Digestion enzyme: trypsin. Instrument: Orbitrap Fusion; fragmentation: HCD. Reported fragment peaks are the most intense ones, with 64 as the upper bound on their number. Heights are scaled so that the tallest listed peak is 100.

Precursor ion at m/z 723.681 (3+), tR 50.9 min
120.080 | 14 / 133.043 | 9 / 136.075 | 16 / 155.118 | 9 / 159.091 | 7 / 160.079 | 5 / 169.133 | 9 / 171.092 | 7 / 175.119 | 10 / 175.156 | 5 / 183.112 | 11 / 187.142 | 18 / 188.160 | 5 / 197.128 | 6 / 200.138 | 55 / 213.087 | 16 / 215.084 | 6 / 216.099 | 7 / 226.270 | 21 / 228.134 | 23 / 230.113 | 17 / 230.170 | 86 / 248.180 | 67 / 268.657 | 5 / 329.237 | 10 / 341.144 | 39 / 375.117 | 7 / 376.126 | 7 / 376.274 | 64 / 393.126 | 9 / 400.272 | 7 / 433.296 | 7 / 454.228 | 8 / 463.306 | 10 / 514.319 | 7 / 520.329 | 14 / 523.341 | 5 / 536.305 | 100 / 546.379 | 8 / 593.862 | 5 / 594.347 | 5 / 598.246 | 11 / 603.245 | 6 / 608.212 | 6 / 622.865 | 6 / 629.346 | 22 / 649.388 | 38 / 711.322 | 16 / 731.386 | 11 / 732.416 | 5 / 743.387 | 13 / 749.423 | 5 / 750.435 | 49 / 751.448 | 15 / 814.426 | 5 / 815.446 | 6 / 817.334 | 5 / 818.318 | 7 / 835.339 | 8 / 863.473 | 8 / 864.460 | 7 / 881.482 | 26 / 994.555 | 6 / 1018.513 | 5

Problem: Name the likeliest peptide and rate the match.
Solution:
1. NISQC[+57.0215]MTPDQLMTLC[+57.0215]K[+229.1629] (confident, 99%)

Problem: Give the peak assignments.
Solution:
m/z 376.27: y1
m/z 536.31: y2
m/z 268.66: y2 2+
m/z 649.39: y3
m/z 750.44: y4
m/z 881.48: y5
m/z 994.56: y6
m/z 228.13: b2
m/z 603.25: b5
m/z 835.34: b7
m/z 732.42: y4-H2O
m/z 863.47: y5-H2O
m/z 864.46: y5-NH3
m/z 817.33: b7-H2O
m/z 818.32: b7-NH3
m/z 200.14: a2
m/z 341.14: int. PDQ
m/z 375.12: int. C[+57.0215]MT-H2O
m/z 376.13: int. SQC[+57.0215]
m/z 393.13: int. C[+57.0215]MT
m/z 454.23: int. PDQL
m/z 133.04: C(cam) immonium
m/z 230.17: intact tag

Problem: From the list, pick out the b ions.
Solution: b2, b5 and b7.

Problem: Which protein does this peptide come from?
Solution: HEAT repeat-containing protein 3 (HEATR3, Q7Z4Q2), residues 530 to 545.

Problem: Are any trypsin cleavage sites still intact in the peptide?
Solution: No missed cleavages.